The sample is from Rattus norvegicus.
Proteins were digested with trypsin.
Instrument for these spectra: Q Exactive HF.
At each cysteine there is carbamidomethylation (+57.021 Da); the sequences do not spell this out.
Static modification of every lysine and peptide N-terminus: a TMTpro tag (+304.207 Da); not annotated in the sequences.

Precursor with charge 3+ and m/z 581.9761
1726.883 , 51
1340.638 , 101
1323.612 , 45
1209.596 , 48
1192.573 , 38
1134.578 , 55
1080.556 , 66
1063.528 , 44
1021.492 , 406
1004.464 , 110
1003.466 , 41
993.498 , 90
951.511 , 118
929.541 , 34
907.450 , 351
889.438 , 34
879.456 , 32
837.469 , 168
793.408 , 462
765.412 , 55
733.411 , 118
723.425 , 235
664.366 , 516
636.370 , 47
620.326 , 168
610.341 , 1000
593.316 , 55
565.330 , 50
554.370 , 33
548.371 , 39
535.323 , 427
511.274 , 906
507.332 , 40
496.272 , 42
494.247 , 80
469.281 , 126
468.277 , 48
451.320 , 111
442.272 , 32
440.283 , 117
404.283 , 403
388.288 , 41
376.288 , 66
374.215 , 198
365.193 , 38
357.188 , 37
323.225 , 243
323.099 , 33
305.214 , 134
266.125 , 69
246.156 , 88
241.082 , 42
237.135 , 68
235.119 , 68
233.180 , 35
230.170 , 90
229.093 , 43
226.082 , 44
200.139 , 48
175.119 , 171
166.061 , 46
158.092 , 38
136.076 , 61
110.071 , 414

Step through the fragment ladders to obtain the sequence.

The neutral mass is 1742.906 Da for the 3+ precursor at m/z 581.9761.

We read the y series from the C-terminus, starting from water plus a proton (19.018):
y1 175.119: +156.101 = R
y2 246.156: +71.037 = A
y3 374.215: +128.059 = Q
y4 511.274: +137.059 = H
y5 610.341: +99.067 = V
y6 723.425: +113.084 = L/I
y7 837.469: +114.044 = N
y8 951.511: +114.042 = N
y9 1080.556: +129.045 = E
y10 1209.596: +129.040 = E
y11 1340.638: +131.042 = M
MH+ exceeds the last y ion by 403.28, corresponding to V with the terminal +304.21

b-ion ladder, read starting at the N-terminus, from a single proton (1.007):
b1 404.283: +403.276 = V with the terminal +304.21
b2 535.323: +131.040 = M
b3 664.366: +129.043 = E
b4 793.408: +129.042 = E
b5 907.450: +114.042 = N
b6 1021.492: +114.042 = N
b7 1134.578: +113.086 = L/I

With a calculated mass of 1742.906 Da, VMEENNIVHQAR is the matched peptide. The masses do not tell L from I, so that choice is not read from the ladders.

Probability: 99%
Explained peaks: imm H (110.071) | y1-NH3 (158.092) | y1 (175.119) | internal NN (229.093) | internal VH (237.135) | y2 (246.156) | internal HQ (266.125) | tag ion (305.214) | y3-NH3 (357.188) | internal VHQ (365.193) | y3 (374.215) | a1 (376.288) | b1 (404.283) | y4-NH3 (494.247) | a2 (507.332) | y4 (511.274) | b2 (535.323) | y5-NH3 (593.316) | y5 (610.341) | a3 (636.370) | b3 (664.366) | y6 (723.425) | a4 (765.412) | b4 (793.408) | y7 (837.469) | a5 (879.456) | b5-H2O (889.438) | b5 (907.450) | y8 (951.511) | a6 (993.498) | b6-NH3 (1004.464) | b6 (1021.492) | y9-NH3 (1063.528) | y9 (1080.556) | b7 (1134.578) | y10-NH3 (1192.573) | y10 (1209.596) | y11-NH3 (1323.612) | y11 (1340.638)